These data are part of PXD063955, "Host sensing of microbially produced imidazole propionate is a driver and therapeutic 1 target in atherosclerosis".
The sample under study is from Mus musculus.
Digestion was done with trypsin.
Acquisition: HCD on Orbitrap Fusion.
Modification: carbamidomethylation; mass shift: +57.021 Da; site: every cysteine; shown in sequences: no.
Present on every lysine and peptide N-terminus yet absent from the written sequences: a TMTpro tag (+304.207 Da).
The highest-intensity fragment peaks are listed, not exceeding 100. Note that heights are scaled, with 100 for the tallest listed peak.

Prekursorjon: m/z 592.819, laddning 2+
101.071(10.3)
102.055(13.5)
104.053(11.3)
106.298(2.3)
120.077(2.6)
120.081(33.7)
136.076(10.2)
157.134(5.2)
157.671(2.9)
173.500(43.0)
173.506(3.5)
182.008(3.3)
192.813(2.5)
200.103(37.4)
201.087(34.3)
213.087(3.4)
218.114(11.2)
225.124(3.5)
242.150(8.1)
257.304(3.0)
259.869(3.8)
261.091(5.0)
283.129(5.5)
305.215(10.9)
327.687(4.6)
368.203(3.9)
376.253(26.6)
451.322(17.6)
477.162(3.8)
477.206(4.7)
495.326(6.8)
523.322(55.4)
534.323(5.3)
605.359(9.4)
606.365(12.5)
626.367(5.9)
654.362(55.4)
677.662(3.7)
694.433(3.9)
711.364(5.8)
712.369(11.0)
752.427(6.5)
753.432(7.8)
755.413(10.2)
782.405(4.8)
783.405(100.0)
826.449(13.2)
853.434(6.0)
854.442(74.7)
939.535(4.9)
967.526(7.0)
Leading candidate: AFMEALQA
How sure: near certain, 99%
PTMs: only the fixed ones; Matched intensity: 72%; Cleavage: one end was not made by the enzyme
Fragment ions: 101.071 = immonium Q, 102.055 = immonium E, 104.053 = immonium M, 120.081 = immonium F, 200.103 = y2-H2O, 201.087 = y2-NH3, 218.114 = y2, 242.150 = internal LQ, 261.091 = internal ME, 305.215 = tag ion, 376.253 = b1, 495.326 = a2, 523.322 = b2, 626.367 = a3, 654.362 = b3, 755.413 = a4, 783.405 = b4, 826.449 = a5, 854.442 = b5, 939.535 = a6, 967.526 = b6